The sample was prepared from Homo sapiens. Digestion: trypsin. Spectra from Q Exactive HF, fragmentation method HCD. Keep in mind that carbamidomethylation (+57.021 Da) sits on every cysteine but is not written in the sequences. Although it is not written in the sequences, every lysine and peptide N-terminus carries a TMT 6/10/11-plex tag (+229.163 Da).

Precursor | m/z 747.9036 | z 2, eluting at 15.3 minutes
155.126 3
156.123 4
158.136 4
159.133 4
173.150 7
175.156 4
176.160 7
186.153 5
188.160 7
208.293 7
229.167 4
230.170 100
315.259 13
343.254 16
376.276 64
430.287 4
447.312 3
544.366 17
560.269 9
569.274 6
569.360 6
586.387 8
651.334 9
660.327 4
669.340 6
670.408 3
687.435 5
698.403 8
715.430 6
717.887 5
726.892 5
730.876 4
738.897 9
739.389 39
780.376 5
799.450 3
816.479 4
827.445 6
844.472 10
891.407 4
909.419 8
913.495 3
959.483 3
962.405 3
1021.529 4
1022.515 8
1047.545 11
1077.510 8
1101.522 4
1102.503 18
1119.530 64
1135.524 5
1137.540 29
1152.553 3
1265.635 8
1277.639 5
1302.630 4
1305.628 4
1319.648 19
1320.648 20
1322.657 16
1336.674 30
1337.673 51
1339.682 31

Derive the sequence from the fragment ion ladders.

Precursor: m/z 747.9036; charge: 2+; neutral mass: 1493.793 Da.

y ladder from the C-terminus, baseline water + proton = 19.018:
y1 376.276: +357.258 = K(+229.16)
y3 651.334: +275.058 = a gap, perhaps C(+57.02) + D
y4 780.376: +129.042 = E
y5 909.419: +129.043 = E
y7 1152.553: +243.134 = a gap, perhaps R + S
Intact peptide (MH+) less the final y ion: 342.25 = L/I with the terminal +229.16

b series (read from the N-terminus; start 1.007, a proton):
b1 343.254: +342.247 = L/I with the terminal +229.16
b2 430.287: +87.033 = S
b3 586.387: +156.100 = R
b4 715.430: +129.043 = E
b5 844.472: +129.042 = E
b7 1119.530: +275.058 = a gap, perhaps C(+57.02) + D
Spacing between the final b ion and MH+ minus water: 357.26 = K(+229.16)

What the steps support is LSREE[gap 275.058]K; they leave the rest open. I and L are not distinguished.

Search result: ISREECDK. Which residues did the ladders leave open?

275.058 Da is C[+57.0215]D, whose residues add up to 275.058.
Calculated mass 1493.791 Da; observed 1493.793 Da.

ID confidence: very strong, 99%
What each peak is:
- 376.276: y1
- 651.334: y3
- 780.376: y4
- 909.419: y5
- 1152.553: y7
- 343.254: b1
- 430.287: b2
- 586.387: b3
- 715.430: b4
- 844.472: b5
- 1119.530: b7
- 560.269: b7²⁺
- 891.407: y5-H2O
- 1135.524: y7-NH3
- 569.360: b3-NH3
- 698.403: b4-NH3
- 827.445: b5-NH3
- 1101.522: b7-H2O
- 1102.503: b7-NH3
- 315.259: a1
- 687.435: a4
- 816.479: a5
- 738.897: precursor-H2O²⁺
- 739.389: precursor-NH3²⁺
- 230.170: intact tag